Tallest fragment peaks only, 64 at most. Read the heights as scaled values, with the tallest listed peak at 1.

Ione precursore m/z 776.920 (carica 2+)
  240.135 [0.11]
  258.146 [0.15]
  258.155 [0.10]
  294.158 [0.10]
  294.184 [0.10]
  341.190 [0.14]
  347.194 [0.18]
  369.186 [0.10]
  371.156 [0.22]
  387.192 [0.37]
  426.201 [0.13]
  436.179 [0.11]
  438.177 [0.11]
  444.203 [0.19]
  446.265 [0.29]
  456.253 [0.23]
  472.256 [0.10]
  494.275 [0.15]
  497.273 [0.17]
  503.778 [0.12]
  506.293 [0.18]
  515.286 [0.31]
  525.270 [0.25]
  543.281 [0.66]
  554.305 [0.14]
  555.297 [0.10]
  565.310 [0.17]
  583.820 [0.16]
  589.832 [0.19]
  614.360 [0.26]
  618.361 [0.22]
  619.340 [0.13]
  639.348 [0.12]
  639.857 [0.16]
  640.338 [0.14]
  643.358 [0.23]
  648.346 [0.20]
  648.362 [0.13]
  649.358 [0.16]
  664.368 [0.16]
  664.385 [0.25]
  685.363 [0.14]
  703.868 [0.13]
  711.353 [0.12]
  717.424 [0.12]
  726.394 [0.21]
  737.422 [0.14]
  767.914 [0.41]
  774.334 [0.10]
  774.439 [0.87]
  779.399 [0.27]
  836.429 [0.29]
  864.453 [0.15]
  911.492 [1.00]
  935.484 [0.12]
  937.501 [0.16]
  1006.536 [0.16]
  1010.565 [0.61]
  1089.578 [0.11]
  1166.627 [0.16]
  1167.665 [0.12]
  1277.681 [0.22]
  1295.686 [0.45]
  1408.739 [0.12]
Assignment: [Formyl]-TKEGVVHGVATVAEK
Probability correct: 0.50
Next best: TK[Formyl]EGVVHGVATVAEK [0.30]; T[Formyl]KEGVVHGVATVAEK [0.05]
Source protein: Alpha-synuclein (SNCA, P37840) | Organism: Homo sapiens
Ion assignments, taking the likeliest candidate:
  240.135 b(2)-H2O
  258.146 b(2)
  294.158 internal-VHG
  347.194 y(3)
  387.192 b(3)
  426.201 b(4)-H2O
  444.203 b(4)
  446.265 y(4)
  456.253 y(9)^2+
  497.273 y(10)-NH3^2+
  503.778 b(10)^2+
  515.286 a(5)
  525.270 b(5)-H2O
  543.281 b(5)
  583.820 y(12)^2+
  639.348 b(13)^2+
  648.346 y(13)^2+
  703.868 b(14)^2+
  717.424 y(7)
  767.914 p-H2O^2+
  774.439 y(8)
  779.399 b(7)
  836.429 b(8)
  911.492 y(9)
  935.484 b(9)
  1006.536 b(10)
  1010.565 y(10)
  1089.578 b(11)-H2O
  1277.681 b(13)
  1295.686 y(13)

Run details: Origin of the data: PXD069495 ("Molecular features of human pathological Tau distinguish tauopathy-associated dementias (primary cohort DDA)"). Sampled organism(s): Homo sapiens. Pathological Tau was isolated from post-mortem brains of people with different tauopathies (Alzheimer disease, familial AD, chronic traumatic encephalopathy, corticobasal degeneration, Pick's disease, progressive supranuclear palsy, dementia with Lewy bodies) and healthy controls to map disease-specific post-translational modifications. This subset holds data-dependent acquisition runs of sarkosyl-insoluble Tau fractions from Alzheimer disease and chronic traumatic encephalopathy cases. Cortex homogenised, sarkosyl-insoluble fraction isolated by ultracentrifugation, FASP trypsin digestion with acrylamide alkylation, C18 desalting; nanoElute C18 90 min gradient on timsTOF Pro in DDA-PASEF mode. Proteins were proteolysed with trypsin. Instrument for these spectra: timsTOF Pro.